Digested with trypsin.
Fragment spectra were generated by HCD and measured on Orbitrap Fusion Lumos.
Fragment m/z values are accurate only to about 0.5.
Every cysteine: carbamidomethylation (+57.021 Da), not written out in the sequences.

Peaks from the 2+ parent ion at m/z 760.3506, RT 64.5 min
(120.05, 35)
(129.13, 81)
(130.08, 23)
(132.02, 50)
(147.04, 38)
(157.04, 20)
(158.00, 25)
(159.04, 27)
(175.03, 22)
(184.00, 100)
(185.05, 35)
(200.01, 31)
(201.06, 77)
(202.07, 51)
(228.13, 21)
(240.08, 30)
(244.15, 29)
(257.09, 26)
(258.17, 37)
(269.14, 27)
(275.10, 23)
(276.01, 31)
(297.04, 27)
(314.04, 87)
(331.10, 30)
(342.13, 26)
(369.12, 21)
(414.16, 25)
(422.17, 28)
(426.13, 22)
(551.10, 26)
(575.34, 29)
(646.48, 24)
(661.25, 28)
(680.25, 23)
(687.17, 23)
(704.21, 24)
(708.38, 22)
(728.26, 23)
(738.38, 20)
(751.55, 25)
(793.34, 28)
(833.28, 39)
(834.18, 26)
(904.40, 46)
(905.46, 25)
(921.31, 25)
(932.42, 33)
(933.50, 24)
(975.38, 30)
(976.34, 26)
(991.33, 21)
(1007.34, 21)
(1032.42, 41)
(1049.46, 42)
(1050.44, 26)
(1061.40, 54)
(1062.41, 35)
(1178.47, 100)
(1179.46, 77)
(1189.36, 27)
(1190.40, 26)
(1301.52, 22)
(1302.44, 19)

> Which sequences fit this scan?
1) SNEQEVEEWLEK [very high, 99%]

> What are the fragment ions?
y1 147.04 | y2 276.01 | y4 575.34 | y5 704.21 | y6 833.28 | y7 932.42 | y8 1061.40 | y9 1189.36 | b3 331.10 | b6 687.17 | y1-H2O 129.13 | y10-NH3 1301.52 | b2-H2O 184.00 | b3-NH3 314.04 | precursor-H2O^2 751.55 | Imm-W 159.04 | y6 M+1 834.18 | y7 M+1 933.50 | y8 M+1 1062.41 | y10-NH3 M+1 1302.44

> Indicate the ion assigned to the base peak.
For m/z 184.00, the assignment is b2-H2O: the first 2 residues (SN), charge 1+ after loss of water.